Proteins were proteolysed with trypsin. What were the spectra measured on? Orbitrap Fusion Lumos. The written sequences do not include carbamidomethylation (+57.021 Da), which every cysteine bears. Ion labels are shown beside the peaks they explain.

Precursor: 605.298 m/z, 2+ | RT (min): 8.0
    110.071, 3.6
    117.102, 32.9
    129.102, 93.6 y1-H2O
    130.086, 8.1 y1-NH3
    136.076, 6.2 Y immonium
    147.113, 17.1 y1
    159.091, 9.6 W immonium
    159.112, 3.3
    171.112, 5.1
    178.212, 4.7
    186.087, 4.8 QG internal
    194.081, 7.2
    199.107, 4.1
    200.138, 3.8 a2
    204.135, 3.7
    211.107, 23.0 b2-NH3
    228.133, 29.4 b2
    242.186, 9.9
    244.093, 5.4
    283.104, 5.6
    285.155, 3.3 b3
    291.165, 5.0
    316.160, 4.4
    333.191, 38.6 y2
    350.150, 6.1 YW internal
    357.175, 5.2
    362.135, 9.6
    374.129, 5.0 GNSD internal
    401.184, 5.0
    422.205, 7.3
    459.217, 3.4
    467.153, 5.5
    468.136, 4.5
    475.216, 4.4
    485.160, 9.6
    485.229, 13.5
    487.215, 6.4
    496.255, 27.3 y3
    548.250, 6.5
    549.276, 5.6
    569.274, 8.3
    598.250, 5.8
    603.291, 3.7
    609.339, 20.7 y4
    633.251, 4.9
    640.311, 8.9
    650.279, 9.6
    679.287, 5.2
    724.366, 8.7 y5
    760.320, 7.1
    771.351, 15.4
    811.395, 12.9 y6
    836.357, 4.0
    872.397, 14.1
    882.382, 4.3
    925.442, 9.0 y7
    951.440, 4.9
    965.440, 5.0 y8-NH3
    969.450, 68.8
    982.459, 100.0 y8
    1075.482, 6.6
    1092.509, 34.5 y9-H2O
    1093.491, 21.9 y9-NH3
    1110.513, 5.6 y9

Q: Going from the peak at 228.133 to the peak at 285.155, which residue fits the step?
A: gap=57.022; residue=glycine (G); residue mass=57.021

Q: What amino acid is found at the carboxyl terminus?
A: Lysine, K.

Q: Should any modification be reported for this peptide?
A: Nope.

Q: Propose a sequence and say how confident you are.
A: VQGNSDLYWK (confident)

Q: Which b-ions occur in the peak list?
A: b2 and b3.